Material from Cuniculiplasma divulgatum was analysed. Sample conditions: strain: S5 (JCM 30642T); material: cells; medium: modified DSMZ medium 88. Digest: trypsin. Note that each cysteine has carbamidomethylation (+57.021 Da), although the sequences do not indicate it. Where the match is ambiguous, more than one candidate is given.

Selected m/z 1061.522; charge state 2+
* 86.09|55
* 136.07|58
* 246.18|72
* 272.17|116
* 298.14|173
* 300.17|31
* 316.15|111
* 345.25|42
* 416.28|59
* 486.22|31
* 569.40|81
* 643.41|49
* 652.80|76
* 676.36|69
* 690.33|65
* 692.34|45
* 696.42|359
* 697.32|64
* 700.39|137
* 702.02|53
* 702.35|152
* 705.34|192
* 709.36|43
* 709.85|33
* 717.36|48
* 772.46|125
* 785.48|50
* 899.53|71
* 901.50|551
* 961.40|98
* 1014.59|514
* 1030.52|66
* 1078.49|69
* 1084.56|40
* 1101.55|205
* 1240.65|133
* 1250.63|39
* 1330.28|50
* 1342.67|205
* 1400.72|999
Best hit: MPETQSGTEVYNTDPLIVK, good, 90%
Modifications: none
Chemical formula: C92H148N22O33S
Matched intensity: 8%
From protein: Predicted nucleic-acid-binding protein containing a Zn-ribbon (CPM_1361, A0A1N5VF43)
Location: 9-27
Matched peaks:
b9 961.40
y5 569.40
y2 246.18
y8 899.53
Y immonium 136.07
y7 785.48